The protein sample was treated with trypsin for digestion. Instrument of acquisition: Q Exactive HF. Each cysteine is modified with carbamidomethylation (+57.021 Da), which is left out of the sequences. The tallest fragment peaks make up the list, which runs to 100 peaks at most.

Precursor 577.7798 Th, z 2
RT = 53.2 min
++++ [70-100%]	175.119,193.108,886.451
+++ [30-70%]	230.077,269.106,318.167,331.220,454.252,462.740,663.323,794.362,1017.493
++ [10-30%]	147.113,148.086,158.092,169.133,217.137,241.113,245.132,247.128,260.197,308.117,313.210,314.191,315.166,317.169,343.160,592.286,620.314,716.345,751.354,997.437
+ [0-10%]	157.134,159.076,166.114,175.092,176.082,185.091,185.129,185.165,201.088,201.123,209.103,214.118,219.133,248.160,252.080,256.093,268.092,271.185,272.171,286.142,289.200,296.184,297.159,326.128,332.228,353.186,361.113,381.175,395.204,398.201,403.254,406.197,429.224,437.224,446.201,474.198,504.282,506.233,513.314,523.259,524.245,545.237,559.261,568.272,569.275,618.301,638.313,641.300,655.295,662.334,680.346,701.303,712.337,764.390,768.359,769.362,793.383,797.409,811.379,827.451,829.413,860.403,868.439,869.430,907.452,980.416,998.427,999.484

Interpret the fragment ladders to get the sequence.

The 2+ precursor at m/z 577.7798 corresponds to a neutral mass of 1153.545 Da.

The y series goes from the C-terminus, and its starting value is water plus a proton (19.018):
y1 175.119: +156.101 = R
y? 454.252: +279.133 = a gap that this step does not resolve
y? 569.275: +115.023 = D
y? 716.345: +147.070 = F
y? 886.451: +170.106 = a gap that could be A + V, or G + L/I
y? 1017.493: +131.042 = M
Gap from the last y ion to MH+: 137.06 = H

The b ladder begins at 1.007 (a proton) and is read from the N-terminus:
b2 269.106: +268.099 = a gap that could be H + M
b3 326.128: +57.022 = G
b? 701.303: +375.175 = a gap that this step does not resolve

b 326.128 plus y 716.345 differs from the neutral mass plus two protons by 113.09 = L/I

Result: HMGLFD[279.133 Da]R, incomplete where a mass is shown. L is written for L/I.

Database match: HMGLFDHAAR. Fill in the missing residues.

HAA weighs 279.133, for the gap of 279.133.
Its calculated mass is 1153.545 Da, and the precursor gives 1153.545.

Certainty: 0.98
What each peak is:
* 158.092 = y1-NH3
* 175.119 = y1
* 241.113 = a2
* 269.106 = b2
* 308.117 = b3-H2O
* 326.128 = b3
* 437.224 = y4-NH3
* 446.201 = b8-H2O++
* 454.252 = y4
* 568.272 = b5-H2O
* 569.275 = y5
* 701.303 = b6
* 716.345 = y6
* 868.439 = y8-H2O
* 869.430 = y8-NH3
* 886.451 = y8
* 999.484 = y9-H2O
* 1017.493 = y9
Another precursor seems to contribute: GGDLMAYDRR, 2+, precursor 577.27. Ions: b3 230.077, y2 331.220, b4 343.160, b5 474.198, b6 545.237, y5 680.346